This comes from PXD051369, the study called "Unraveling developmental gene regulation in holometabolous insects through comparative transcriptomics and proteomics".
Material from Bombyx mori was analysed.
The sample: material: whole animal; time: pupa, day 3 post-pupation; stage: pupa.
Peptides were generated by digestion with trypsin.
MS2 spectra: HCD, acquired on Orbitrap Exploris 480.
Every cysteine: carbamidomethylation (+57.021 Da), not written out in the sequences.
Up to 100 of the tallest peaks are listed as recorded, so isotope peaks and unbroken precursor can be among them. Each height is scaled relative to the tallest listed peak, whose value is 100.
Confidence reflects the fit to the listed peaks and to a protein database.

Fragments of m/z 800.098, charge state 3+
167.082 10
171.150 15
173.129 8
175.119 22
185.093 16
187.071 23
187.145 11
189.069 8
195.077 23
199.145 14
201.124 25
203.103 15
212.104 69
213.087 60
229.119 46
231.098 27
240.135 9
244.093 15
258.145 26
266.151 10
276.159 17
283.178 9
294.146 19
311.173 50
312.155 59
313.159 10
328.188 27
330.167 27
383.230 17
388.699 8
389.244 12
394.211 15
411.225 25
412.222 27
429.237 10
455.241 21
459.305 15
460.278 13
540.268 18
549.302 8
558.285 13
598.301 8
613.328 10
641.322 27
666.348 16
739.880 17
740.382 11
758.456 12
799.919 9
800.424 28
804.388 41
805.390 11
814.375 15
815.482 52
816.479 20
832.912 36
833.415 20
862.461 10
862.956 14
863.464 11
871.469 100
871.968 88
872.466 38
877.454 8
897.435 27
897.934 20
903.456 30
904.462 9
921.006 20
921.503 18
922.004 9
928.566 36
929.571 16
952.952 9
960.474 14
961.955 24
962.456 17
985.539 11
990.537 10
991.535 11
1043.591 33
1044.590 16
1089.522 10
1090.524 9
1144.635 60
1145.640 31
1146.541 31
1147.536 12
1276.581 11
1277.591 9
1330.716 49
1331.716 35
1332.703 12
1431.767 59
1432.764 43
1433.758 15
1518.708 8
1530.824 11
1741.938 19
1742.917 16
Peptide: ETVVEVPNVTWTDIGGLEGVKR, 90%
Molecular formula: C106H172N28O35 | Calculated monoisotopic mass: 2397.2540 Da | Backbone bonds with an ion: 15 of 21 | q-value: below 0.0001 | Protein's organism: Bombyx mori | Residues whose order the peaks leave open: E1-T2, P7-N8, G16-E18, G19-K21
Marked peaks: 171.15 is int. VV-CO, 173.13 is int. TV-CO, 175.12 is y1, 187.07 is int. EG, 199.15 is int. VV, 201.12 is int. TV, 203.10 is a2, 212.10 is int. PN, 213.09 is b2-H2O, 229.12 is int. VE, 231.10 is b2, 311.17 is int. VPN, 312.16 is b3-H2O, 313.16 is b3-H2O 13C, 328.19 is int. VVE, 330.17 is b3, 411.23 is b4-H2O, 412.22 is int. PNVT, 429.24 is b4, 459.31 is y4, 540.27 is b5-H2O, 558.29 is b5, 598.30 is int. PNVTW, 758.46 is y7, 815.48 is y8, 816.48 is y8 13C, 862.46 is y16-H2O²⁺, 862.96 is y16-NH3²⁺, 863.46 is y16-NH3²⁺ 13C, 871.47 is y16²⁺, 871.97 is y16²⁺ 13C, 872.47 is y16²⁺ 13C2, 921.01 is y17²⁺, 921.50 is y17²⁺ 13C, 922.00 is y17²⁺ 13C2, 928.57 is y9, 929.57 is y9 13C, 985.54 is y18²⁺, 1043.59 is y10, 1044.59 is y10 13C, 1144.64 is y11, 1145.64 is y11 13C, 1330.72 is y12, 1331.72 is y12 13C, 1431.77 is y13, 1432.76 is y13 13C, 1433.76 is y13 13C2, 1530.82 is y14, 1741.94 is y16